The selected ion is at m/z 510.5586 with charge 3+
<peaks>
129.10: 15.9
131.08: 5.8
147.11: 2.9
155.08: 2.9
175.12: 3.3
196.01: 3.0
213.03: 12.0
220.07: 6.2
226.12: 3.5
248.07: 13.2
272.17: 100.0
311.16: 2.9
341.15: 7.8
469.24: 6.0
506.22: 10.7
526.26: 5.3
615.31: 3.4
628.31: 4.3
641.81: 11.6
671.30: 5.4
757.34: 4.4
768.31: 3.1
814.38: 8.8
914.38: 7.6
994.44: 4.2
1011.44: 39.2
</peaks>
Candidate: SC(+57.02)PGADKGPASDDPR (prob. 85%); or other (prob. 15%)
Calculated mass: 1528.6576 Da | Share of listed intensity explained: 61% | Cleavages seen: 5 of 14 | Organism: Homo sapiens | Precursor neutral mass: 1528.654 Da | Specificity: one end was not made by the enzyme
Annotation:
ion	m/z
internal-PG	155.08
y1	175.12
a2	220.07
internal-PGA	226.12
b2	248.07
y2	272.17
internal-PGAD	341.15
b11-17^2	506.22
internal-PGADKG	526.26
y13^2	641.81
y7	757.34
y8	814.38

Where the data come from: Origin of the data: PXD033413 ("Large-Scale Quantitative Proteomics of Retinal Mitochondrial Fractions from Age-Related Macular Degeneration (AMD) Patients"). Sample: Homo sapiens. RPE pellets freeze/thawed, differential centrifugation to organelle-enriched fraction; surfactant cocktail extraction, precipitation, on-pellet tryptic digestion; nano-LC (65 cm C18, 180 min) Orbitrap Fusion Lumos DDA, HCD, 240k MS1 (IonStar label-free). Sample details: material: retinal pigment epithelium, organelle-enriched fraction; clinical group: early AMD (Minnesota Grading System stage 2). Enzyme used for proteolysis: trypsin. Tandem mass spectra were obtained on Orbitrap Fusion Lumos.